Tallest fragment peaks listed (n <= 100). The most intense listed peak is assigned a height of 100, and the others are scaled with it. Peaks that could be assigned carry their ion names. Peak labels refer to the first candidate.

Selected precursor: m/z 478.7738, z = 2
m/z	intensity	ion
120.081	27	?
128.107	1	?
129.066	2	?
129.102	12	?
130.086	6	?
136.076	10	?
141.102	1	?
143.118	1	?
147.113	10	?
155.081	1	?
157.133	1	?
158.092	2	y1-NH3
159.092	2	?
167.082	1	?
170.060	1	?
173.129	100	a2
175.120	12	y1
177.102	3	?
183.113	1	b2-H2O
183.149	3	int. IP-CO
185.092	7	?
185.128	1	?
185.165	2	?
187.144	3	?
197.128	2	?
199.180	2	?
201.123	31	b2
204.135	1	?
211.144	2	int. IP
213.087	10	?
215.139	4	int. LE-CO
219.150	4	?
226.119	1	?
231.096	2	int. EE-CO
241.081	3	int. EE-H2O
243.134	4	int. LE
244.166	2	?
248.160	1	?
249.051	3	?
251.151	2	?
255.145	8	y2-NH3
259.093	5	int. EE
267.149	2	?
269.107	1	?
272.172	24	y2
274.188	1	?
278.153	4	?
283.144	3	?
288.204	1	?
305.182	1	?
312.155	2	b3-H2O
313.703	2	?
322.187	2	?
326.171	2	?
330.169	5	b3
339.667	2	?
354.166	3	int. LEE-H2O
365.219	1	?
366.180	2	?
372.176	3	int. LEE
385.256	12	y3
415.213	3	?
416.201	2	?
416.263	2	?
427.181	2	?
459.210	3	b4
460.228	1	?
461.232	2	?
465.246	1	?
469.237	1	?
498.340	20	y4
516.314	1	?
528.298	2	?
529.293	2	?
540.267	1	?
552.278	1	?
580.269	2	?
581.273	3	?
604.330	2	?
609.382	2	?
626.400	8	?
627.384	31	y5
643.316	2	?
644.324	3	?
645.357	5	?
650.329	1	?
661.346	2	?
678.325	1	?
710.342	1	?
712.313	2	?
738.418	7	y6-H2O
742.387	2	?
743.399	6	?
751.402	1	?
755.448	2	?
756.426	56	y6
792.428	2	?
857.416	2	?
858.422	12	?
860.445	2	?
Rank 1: SLEEIIPR
Assignment confidence: 99%
PTMs: none
Formula: C42H73N11O14
Precursor mass error: -0.8 ppm
Intensity explained: 60%
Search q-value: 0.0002
Measured neutral mass: 955.533 Da

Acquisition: Experimental condition: strain: H9c2. Digestion enzyme: trypsin. The technique used to fragment the peptides was HCD.